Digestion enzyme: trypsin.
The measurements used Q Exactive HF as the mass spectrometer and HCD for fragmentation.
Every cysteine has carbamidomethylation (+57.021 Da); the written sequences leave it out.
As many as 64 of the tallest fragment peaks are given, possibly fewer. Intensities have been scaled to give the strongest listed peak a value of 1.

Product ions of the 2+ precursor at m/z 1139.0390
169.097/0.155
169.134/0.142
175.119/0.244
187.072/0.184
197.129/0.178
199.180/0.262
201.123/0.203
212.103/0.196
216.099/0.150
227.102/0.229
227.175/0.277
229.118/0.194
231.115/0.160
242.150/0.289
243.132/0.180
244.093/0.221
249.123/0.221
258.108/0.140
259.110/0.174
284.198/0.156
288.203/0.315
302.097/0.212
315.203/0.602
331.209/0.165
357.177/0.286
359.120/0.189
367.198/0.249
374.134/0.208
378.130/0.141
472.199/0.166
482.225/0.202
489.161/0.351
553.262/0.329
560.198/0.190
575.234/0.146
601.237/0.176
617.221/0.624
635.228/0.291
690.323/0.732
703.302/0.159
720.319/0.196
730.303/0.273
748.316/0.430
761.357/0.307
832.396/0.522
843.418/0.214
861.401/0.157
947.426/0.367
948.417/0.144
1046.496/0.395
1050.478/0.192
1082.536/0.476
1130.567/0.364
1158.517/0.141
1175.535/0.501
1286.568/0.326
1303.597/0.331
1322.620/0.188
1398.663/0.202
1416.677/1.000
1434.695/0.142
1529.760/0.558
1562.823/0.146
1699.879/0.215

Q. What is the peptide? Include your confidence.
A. EFDDAGLILQEVDAAHADGYK, probability 0.99

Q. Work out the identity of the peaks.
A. y3 at 367.198 | y4 at 482.225 | y5 at 553.262 | y6 at 690.323 | y7 at 761.357 | y8 at 832.396 | y9 at 947.426 | y10 at 1046.496 | y11 at 1175.535 | y12 at 1303.597 | y13 at 1416.677 | y14 at 1529.760 | y16 at 1699.879 | b6 at 635.228 | b7 at 748.316 | b8 at 861.401 | y11-NH3 at 1158.517 | y12-NH3 at 1286.568 | y13-H2O at 1398.663 | b2-H2O at 259.110 | b3-H2O at 374.134 | b4-H2O at 489.161 | b5-H2O at 560.198 | b6-H2O at 617.221 | b7-H2O at 730.303 | a2 at 249.123 | a7 at 720.319 | internal DA at 187.072 | internal LI-CO at 199.180 | internal EV-CO at 201.123 | internal LI at 227.175 | internal EV at 229.118 | internal LQ at 242.150 | internal DAG at 244.093 | internal QE at 258.108 | internal GLI at 284.198 | internal DDA at 302.097 | internal QEV at 357.177 | internal DDAG at 359.120 | internal FDD at 378.130

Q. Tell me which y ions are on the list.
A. y3, y4, y5, y6, y7, y8, y9, y10, y11, y12, y13, y14 and y16.

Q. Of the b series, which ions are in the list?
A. b6, b7 and b8.